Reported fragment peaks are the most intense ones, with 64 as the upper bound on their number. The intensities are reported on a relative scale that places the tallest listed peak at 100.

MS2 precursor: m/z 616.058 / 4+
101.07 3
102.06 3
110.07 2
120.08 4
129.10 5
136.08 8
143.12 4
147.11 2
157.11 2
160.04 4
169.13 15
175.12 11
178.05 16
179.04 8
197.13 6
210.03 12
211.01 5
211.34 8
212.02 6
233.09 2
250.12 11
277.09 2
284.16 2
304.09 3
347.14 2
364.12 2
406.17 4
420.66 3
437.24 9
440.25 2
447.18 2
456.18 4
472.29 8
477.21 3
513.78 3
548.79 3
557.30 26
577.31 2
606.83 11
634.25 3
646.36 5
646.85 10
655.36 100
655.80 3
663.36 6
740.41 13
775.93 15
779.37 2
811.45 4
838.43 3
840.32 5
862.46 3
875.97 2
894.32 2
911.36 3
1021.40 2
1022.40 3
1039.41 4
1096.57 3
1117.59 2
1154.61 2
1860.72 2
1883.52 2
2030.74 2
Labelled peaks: y1 175.12, y4 472.29, y8++ 440.25, y9++ 513.78, y10++ 557.30, y11++ 606.83, y12++ 655.36, y12+++ 437.24, y14++ 740.41, y15++ 775.93, y16++ 811.45, y17++ 875.97, b3 406.17, b4 477.21, b7 840.32, b8 911.36, b10 1039.41, y1-H2O 157.11, y8-NH3 862.46, y10-NH3 1096.57, y10-NH3++ 548.79, y12-H2O++ 646.36, y12-NH3++ 646.85, b8-NH3 894.32, b10-H2O 1021.40, b10-NH3 1022.40, a2 250.12, internal PV-CO 169.13, internal PV 197.13, internal M[Oxidation]E 277.09, internal PVS 284.16, internal SM[Oxidation]E 364.12, imm(Q) 101.07, imm(E) 102.06, imm(H) 110.07, imm(F) 120.08, imm(Y) 136.08
Best hit: NYQASM[Oxidation]EAAGIPVSFGGHRPLSR - 99%
PTMs: oxidation on M6
Formula: C106H165N33O33S
Theoretical neutral mass: 2460.1968 Da
Explained intensity: 74%
Bond coverage: 14 of 22
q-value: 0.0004
Stretches of unproven order: N1-Q3, S5-M6, G16-R19, P20-S22

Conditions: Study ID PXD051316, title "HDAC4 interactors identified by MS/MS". The sample analysed here came from Homo sapiens. Sample details: strain: SK-LMS-1; material: cell lysate; genotype: HDAC4-GFP expression; treatment: HDAC4-GFP pull-down (GFP-Trap beads); extract: immunoprecipitate, in-gel trypsin digest; method: nano LC-MS/MS, Top20 data-dependent acquisition. The enzyme used for digestion was trypsin. Fragmented by HCD.